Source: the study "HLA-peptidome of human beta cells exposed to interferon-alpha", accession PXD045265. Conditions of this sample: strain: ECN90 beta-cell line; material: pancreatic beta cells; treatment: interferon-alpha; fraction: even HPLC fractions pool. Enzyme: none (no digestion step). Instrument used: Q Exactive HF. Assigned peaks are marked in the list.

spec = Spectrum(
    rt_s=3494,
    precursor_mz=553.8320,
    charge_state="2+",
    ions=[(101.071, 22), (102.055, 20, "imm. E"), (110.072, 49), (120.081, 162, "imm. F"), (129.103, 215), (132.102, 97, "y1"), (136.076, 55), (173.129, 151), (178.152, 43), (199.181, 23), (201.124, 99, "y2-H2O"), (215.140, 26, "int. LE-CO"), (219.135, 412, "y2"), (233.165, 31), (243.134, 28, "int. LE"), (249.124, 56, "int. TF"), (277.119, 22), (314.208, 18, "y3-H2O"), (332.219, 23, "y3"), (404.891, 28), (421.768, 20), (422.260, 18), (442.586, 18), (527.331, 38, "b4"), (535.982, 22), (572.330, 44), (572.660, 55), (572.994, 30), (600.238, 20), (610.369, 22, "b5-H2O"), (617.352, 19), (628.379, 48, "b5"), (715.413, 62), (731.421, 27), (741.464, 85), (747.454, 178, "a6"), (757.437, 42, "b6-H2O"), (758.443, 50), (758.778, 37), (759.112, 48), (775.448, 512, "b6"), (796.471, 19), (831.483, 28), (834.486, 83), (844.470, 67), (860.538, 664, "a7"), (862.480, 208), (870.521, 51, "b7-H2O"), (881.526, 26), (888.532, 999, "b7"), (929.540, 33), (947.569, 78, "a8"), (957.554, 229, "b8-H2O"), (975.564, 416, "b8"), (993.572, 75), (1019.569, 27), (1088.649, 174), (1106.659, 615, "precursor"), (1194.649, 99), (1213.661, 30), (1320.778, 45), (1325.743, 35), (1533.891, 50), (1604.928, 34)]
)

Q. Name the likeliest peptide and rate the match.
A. KRLETFLSL
Probability: 99%
Lower-ranked matches: none found

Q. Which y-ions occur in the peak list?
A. y1, y2 and y3.

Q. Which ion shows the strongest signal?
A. m/z 888.532 is assigned as b7, that is, the first 7 residues (KRLETFL), charge 1+.

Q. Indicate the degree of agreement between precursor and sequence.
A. Theory gives m/z 553.8320; the error is then -0.1 ppm.